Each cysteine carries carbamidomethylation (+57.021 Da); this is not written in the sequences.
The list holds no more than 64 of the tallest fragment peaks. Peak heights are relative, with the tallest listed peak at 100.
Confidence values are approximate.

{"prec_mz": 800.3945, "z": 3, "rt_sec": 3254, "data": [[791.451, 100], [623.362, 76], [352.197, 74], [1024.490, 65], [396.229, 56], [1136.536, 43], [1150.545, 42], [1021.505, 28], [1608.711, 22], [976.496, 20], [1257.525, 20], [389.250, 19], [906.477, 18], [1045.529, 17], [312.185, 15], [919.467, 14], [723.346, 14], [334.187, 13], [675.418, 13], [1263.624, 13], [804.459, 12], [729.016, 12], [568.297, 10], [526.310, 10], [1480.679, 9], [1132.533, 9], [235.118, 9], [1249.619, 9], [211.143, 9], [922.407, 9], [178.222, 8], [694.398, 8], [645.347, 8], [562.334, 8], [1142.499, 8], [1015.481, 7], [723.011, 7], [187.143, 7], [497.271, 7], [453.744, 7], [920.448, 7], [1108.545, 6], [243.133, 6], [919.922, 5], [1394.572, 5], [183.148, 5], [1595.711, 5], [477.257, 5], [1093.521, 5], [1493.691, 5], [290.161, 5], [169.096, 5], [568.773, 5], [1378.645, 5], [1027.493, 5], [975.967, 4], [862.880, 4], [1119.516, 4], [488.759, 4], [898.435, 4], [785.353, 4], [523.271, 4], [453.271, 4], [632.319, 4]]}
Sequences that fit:
1) TLHPLLEDGCIEDDPAPHK(+114.04)K (99%)
Chemical formula: C103H163N29O35S
Monoisotopic mass: 2398.1587 Da
Bonds covered: 17 of 19
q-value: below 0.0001
Interpreted peaks: 169.096 (int. PA); 183.148 (int. PL-28); 187.143 (a2); 211.143 (int. PL); 235.118 (int. HP); 243.133 (int. LE); 312.185 (y4^2); 334.187 (b3-18); 352.197 (b3); 389.250 (y2); 396.229 (y6^2); 453.271 (int. PLLE); 453.744 (y7^2); 477.257 (int. PHK(+114.04)); 488.759 (b9^2); 526.310 (y3); 562.334 (b5); 568.297 (int. PLLED); 568.773 (b10^2); 623.362 (y4); 632.319 (y10^2); 645.347 (int. PAPHK(+114.04)); 675.418 (b6); 694.398 (y5); 729.016 (y18^3); 791.451 (y6); 804.459 (b7); 862.880 (y14^2); 906.477 (y7); 975.967 (y16^2); 1015.481 (y17-18^2); 1021.505 (y8); 1024.490 (y17^2); 1108.545 (a10); 1132.533 (y9-18); 1136.536 (b10); 1150.545 (y9); 1249.619 (b11); 1263.624 (y10); 1480.679 (y12); 1493.691 (b13); 1595.711 (y13); 1608.711 (b14)

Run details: Derived from Homo sapiens. Enzyme: trypsin. Data were collected with HCD fragmentation on Orbitrap Fusion Lumos.